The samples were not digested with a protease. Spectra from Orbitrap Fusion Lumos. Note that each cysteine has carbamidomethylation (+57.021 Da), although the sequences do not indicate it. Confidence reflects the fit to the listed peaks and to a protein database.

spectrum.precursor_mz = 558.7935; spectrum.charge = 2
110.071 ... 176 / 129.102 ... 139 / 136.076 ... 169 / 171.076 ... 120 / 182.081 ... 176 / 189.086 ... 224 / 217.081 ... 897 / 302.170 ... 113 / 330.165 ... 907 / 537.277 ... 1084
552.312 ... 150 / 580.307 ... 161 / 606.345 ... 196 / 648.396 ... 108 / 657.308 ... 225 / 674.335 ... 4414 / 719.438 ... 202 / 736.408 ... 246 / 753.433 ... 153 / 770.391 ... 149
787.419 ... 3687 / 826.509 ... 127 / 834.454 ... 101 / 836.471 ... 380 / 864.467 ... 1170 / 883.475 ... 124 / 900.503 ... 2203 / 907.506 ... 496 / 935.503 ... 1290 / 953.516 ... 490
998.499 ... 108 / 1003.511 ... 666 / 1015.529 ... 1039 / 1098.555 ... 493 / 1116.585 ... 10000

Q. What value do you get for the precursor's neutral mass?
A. 1115.572 Da; that is (m/z − 1.00728) times 2.

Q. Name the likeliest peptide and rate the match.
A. TDILHRQAY (confidence 0.99)

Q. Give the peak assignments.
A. 674.34: y5; 787.42: y6; 900.50: y7; 935.50: b8; 864.47: b7; 537.28: y4; 1015.53: y8; 330.17: b3; 217.08: b2; 907.51: a8; 836.47: a7; 736.41: b6; 657.31: y5-NH3; 189.09: a2; 182.08: y1; 110.07: immonium H; 136.08: immonium Y; 580.31: b5; 552.31: a5; 770.39: y6-NH3; 883.48: y7-NH3; 302.17: a3; 998.50: y8-NH3

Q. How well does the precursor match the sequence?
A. Compared with the calculated m/z (558.7935), the error amounts to +0.1 ppm.

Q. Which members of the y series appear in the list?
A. y1, y4, y5, y6, y7 and y8.

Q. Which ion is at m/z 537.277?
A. That's y4 at m/z 537.277, in other words the last 4 residues (RQAY), charge 1+.